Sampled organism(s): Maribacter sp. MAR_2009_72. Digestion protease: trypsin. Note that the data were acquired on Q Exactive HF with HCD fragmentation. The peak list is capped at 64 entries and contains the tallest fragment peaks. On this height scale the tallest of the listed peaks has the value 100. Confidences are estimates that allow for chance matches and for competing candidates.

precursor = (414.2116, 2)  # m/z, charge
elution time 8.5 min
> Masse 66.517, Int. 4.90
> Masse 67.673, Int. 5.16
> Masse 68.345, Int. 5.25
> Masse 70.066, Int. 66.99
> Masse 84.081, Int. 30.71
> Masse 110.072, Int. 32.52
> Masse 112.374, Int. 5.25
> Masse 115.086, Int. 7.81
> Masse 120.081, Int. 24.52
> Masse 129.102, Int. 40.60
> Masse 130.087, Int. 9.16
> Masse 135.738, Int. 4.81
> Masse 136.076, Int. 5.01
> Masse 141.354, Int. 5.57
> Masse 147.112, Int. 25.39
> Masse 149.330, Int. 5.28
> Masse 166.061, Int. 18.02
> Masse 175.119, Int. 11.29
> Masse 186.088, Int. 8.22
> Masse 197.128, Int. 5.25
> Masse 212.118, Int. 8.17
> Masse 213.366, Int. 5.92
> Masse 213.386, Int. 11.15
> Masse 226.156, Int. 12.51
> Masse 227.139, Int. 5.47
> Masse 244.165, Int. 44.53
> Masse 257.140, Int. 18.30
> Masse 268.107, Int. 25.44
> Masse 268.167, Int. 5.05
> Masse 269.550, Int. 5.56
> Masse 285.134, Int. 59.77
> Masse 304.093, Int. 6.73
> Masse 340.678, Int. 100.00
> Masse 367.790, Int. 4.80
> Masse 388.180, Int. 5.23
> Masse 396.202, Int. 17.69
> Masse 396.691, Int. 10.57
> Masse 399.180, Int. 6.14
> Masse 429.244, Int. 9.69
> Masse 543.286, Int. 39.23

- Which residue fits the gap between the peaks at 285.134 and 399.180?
  Gap 114.046: asparagine (N), residue mass 114.043.

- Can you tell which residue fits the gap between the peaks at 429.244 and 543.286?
  The separation is 114.042, consistent with asparagine (N) at residue mass 114.043.

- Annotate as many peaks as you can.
  147.112 y1 | 244.165 y2 | 429.244 y4 | 543.286 y5 | 340.678 y6^2 | 285.134 b2 | 399.180 b3 | 129.102 y1-H2O | 130.087 y1-NH3 | 226.156 y2-H2O | 227.139 y2-NH3 | 257.140 a2 | 186.088 internal-NA | 70.066 immonium P | 84.081 immonium K-NH3 | 110.072 immonium H | 120.081 immonium F

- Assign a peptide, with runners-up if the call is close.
  #1 FHNANPK, 0.98

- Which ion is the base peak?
  Peak m/z 340.678 -> y6^2: the last 6 residues (HNANPK), charge 2+.

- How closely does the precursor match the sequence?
  The expected m/z is 414.2116, making the error +0.1 ppm.